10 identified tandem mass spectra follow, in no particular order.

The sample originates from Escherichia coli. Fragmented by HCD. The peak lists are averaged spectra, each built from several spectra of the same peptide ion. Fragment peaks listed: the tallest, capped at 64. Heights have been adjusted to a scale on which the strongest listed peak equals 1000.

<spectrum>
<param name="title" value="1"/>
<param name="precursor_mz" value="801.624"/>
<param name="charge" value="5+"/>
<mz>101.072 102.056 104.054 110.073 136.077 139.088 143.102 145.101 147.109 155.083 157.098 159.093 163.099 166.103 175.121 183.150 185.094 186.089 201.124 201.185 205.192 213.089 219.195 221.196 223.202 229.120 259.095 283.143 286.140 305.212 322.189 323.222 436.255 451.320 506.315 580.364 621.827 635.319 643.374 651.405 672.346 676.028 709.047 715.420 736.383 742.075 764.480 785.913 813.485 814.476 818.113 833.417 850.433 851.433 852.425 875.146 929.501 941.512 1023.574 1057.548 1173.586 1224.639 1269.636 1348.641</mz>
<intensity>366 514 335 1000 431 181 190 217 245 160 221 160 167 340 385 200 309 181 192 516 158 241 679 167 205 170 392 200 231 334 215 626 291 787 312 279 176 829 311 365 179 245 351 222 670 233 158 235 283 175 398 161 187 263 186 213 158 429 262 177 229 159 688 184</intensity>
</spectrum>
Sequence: [+304.2054]-TPGHPEVGYTAGVETTTGPLGQGIAN[+0.9840]AVGMAIAEK[+304.2054]
Conf.: highly likely
Alternatives: none
Theoretical neutral mass: 4003.0822 Da
Ions assigned: [(101.072, "Q immonium"), (102.056, "E immonium"), (104.054, "M immonium"), (110.073, "H immonium"), (136.077, "Y immonium"), (286.140, "internal EVG"), (305.212, "tag ion"), (451.320, "y1"), (580.364, "y2"), (621.827, "b9²⁺"), (651.405, "y3"), (672.346, "b10²⁺"), (736.383, "b12²⁺"), (764.480, "y4"), (785.913, "b13²⁺"), (850.433, "b14²⁺"), (1023.574, "y7"), (1224.639, "b9-H2O")]

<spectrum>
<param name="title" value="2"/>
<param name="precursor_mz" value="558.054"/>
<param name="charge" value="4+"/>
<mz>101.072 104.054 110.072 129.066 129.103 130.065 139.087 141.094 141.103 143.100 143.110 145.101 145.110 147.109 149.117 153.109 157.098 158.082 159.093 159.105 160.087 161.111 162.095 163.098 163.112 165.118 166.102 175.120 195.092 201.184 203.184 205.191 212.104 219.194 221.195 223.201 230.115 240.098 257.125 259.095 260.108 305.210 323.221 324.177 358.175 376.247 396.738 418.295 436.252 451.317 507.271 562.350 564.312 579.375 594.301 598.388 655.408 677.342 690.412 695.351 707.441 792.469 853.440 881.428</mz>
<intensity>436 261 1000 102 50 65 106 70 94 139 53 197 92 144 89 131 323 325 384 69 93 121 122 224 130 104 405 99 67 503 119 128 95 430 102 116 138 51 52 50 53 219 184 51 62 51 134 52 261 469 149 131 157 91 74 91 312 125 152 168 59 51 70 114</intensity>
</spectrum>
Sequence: [+304.2054]-MQTQMQTQQIQQK[+304.2054]
Conf.: highly likely
Alternatives: none
Theoretical neutral mass: 2228.1867 Da
Ions assigned: [(101.072, "Q immonium"), (104.054, "M immonium"), (305.210, "tag ion"), (436.252, "b1"), (451.317, "y1"), (562.350, "y2-NH3"), (564.312, "b2"), (579.375, "y2"), (690.412, "y3-NH3")]

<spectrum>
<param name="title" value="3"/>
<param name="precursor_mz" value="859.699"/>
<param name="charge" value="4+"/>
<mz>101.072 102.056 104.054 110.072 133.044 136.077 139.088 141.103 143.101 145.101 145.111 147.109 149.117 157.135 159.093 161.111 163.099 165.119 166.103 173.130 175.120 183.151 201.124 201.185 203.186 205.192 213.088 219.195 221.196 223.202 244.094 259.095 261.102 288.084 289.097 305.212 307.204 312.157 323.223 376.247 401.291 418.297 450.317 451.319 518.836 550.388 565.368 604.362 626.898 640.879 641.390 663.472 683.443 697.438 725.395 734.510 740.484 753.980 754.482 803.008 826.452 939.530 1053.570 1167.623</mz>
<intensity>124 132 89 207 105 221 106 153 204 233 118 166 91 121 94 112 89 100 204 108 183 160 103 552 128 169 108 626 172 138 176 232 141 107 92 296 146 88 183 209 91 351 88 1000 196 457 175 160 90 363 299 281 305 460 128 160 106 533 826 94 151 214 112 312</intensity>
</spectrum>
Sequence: [+304.2054]-LFC[+57.0215]TLGGNIETVAIDGDFDAC[+57.0215]QALVK[+304.2054]
Conf.: highly likely
Alternatives: none
Theoretical neutral mass: 3434.7675 Da
Ions assigned: [(101.072, "Q immonium"), (102.056, "E immonium"), (133.044, "C(cam) immonium"), (288.084, "internal DGD"), (305.212, "tag ion"), (418.297, "b1"), (451.319, "y1"), (550.388, "y2"), (565.368, "b2"), (663.472, "y3"), (725.395, "b3"), (734.510, "y4"), (826.452, "b4"), (939.530, "b5"), (1053.570, "b7"), (1167.623, "b8")]

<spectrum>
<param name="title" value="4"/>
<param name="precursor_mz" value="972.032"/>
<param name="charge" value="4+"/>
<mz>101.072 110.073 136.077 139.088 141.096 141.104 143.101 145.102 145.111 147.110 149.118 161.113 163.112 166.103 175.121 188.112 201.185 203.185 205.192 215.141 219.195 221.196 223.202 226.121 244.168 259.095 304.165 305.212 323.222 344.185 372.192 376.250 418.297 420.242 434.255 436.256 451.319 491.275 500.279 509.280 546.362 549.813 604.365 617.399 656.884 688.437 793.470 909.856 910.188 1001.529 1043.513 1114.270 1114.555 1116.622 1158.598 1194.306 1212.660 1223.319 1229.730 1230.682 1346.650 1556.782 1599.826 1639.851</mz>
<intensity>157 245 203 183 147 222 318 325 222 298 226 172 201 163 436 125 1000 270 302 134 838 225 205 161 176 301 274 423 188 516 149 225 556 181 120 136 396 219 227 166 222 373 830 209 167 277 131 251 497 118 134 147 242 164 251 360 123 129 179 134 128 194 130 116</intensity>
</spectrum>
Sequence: [+304.2054]-LQAAPEEDLRPTLTGK[+304.2054]PLSEEVQEVLEER
Conf.: highly likely
Alternatives: none
Theoretical neutral mass: 3884.0992 Da
Ions assigned: [(101.072, "Q immonium"), (175.121, "y1"), (304.165, "y2"), (305.212, "tag ion"), (418.297, "b1"), (546.362, "b2"), (617.399, "b3"), (688.437, "b4"), (909.856, "y21³⁺"), (910.188, "y21³⁺ M+1"), (1001.529, "y8"), (1158.598, "b8"), (1346.650, "y11"), (1556.782, "y13")]

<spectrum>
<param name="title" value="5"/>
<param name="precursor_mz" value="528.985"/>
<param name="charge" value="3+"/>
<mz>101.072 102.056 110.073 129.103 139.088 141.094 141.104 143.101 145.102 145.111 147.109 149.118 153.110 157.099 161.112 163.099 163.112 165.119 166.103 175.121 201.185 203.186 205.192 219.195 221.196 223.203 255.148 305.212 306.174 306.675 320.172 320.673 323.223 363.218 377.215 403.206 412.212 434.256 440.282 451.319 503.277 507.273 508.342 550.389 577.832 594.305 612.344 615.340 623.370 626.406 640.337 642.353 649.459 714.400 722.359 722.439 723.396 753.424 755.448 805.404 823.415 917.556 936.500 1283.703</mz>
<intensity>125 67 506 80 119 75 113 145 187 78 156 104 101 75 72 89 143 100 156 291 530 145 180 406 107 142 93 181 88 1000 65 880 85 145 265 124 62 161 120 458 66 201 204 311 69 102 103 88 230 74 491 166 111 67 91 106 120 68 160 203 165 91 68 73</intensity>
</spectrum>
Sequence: [+304.2054]-SDSQTLVVK[+304.2054]
Conf.: highly likely
Alternatives: none
Theoretical neutral mass: 1583.9344 Da
Ions assigned: [(101.072, "Q immonium"), (305.212, "tag ion"), (451.319, "y1"), (507.273, "b2"), (550.389, "y2"), (594.305, "b3"), (649.459, "y3"), (722.359, "b4"), (805.404, "b5-H2O"), (823.415, "b5"), (936.500, "b6")]

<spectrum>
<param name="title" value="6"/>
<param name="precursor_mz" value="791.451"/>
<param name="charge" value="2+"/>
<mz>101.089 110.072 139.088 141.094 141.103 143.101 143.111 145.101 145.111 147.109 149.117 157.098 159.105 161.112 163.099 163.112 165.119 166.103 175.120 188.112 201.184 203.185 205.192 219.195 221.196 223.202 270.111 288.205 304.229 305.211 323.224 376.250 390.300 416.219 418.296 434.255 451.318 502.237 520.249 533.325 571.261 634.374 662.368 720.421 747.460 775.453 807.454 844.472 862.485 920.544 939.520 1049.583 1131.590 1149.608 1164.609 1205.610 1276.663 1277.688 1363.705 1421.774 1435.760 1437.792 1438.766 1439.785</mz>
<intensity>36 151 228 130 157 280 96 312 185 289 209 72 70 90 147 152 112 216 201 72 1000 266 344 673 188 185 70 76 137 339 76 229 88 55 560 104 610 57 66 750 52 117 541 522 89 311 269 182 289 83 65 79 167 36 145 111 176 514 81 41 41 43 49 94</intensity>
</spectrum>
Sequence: [+304.2054]-LDEISPGDK[+304.2054]
Conf.: almost certain
Alternatives: none
Theoretical neutral mass: 1580.8871 Da
Ions assigned: [(270.111, "internal PGD"), (305.211, "tag ion"), (390.300, "a1"), (418.296, "b1"), (451.318, "y1"), (533.325, "b2"), (634.374, "a3"), (662.368, "b3"), (720.421, "y4"), (747.460, "a4"), (775.453, "b4"), (807.454, "y5"), (844.472, "b5-H2O"), (862.485, "b5"), (920.544, "y6"), (1049.583, "y7"), (1131.590, "b8"), (1164.609, "y8")]

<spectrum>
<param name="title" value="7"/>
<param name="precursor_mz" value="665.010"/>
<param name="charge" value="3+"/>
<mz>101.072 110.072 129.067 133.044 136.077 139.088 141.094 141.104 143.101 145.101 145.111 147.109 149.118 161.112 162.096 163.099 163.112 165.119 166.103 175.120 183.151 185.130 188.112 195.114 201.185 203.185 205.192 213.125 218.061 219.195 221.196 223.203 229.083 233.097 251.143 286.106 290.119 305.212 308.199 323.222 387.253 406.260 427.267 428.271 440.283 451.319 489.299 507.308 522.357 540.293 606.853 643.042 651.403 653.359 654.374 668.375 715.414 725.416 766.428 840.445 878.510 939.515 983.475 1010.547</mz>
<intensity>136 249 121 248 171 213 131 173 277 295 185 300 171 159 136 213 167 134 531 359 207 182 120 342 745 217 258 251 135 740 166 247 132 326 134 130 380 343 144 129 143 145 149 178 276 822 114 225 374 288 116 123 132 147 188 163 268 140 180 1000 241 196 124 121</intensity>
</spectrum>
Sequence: [+304.2054]-TTFADVAGC[+57.0215]DEAK[+304.2054]
Conf.: almost certain
Alternatives: none
Theoretical neutral mass: 1992.0084 Da
Ions assigned: [(133.044, "C(cam) immonium"), (305.212, "tag ion"), (406.260, "b1"), (451.319, "y1"), (489.299, "b2-H2O"), (507.308, "b2"), (522.357, "y2"), (651.403, "y3"), (654.374, "b3"), (725.416, "b4"), (766.428, "y4"), (840.445, "b5"), (939.515, "b6"), (983.475, "y6"), (1010.547, "b7")]

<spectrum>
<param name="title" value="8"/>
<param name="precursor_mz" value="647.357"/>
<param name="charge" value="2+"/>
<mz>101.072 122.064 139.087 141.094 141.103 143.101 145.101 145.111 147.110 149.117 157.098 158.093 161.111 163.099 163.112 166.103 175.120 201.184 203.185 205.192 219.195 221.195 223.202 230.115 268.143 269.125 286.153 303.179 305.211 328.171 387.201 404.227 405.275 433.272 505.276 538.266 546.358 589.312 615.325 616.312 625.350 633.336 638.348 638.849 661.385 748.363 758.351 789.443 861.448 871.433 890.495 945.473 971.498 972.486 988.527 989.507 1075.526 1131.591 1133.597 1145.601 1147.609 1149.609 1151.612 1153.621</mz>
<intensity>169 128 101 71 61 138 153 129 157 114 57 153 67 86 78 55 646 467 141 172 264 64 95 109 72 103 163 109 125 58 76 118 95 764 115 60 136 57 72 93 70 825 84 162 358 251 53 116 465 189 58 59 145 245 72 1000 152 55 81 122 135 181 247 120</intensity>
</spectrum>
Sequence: [+304.2054]-QLDQTTQR
Conf.: almost certain
Alternatives: none
Theoretical neutral mass: 1292.6991 Da
Ions assigned: [(101.072, "Q immonium"), (158.093, "y1-NH3"), (175.120, "y1"), (230.115, "internal QT"), (286.153, "y2-NH3"), (303.179, "y2"), (305.211, "tag ion"), (387.201, "y3-NH3"), (404.227, "y3"), (405.275, "a1"), (433.272, "b1"), (505.276, "y4"), (546.358, "b2"), (615.325, "y5-H2O"), (616.312, "y5-NH3"), (633.336, "y5"), (638.849, "parent-NH3²⁺"), (661.385, "b3"), (748.363, "y6"), (789.443, "b4"), (861.448, "y7"), (890.495, "b5")]

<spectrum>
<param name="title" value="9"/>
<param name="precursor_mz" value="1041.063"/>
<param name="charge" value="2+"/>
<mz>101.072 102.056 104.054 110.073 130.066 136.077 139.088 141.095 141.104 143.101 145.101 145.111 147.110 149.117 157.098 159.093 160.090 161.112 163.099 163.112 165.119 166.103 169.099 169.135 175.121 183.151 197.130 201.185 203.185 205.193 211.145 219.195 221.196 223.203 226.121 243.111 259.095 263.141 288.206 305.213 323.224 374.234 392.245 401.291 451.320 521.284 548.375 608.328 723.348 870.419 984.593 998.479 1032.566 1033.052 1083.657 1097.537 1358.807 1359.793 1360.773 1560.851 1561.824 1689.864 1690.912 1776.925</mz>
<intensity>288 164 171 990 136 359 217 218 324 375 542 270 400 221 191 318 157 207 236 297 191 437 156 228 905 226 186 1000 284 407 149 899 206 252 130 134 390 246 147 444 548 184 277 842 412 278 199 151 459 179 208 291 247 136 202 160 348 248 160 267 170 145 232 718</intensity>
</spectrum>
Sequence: [+304.2054]-SESDFQVNQLLDILR
Conf.: almost certain
Alternatives: none
Theoretical neutral mass: 2080.1107 Da
Ions assigned: [(101.072, "Q immonium"), (102.056, "E immonium"), (175.121, "y1"), (288.206, "y2"), (305.213, "tag ion"), (392.245, "b1"), (401.291, "y3"), (521.284, "b2"), (608.328, "b3"), (723.348, "b4"), (870.419, "b5"), (984.593, "y8"), (998.479, "b6"), (1032.566, "parent-NH3²⁺"), (1033.052, "parent-NH3²⁺ M+1"), (1083.657, "y9"), (1097.537, "b7"), (1358.807, "y11"), (1359.793, "y11 M+1"), (1560.851, "y13"), (1689.864, "y14"), (1776.925, "b13-NH3")]

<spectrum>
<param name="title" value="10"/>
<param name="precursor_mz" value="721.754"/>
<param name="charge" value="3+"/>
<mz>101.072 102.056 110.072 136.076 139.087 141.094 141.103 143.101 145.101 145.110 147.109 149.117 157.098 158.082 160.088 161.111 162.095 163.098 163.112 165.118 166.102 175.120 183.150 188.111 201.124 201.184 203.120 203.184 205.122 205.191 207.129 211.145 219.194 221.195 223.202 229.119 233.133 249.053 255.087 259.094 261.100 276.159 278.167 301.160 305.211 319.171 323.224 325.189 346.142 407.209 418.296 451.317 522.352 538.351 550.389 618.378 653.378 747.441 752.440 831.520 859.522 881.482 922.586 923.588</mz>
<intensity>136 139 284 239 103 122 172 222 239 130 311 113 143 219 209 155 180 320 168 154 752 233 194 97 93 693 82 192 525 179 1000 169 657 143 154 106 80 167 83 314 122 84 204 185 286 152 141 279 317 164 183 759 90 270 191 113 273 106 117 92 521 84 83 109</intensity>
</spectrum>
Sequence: [+304.2054]-LAEAGLPLNVEVN[+0.9840]SK[+304.2054]
Conf.: almost certain
Alternatives: none
Theoretical neutral mass: 2162.2408 Da
Ions assigned: [(102.056, "E immonium"), (305.211, "tag ion"), (418.296, "b1"), (451.317, "y1"), (538.351, "y2"), (618.378, "b3"), (653.378, "y3"), (752.440, "y4"), (831.520, "a6"), (859.522, "b6"), (881.482, "y5")]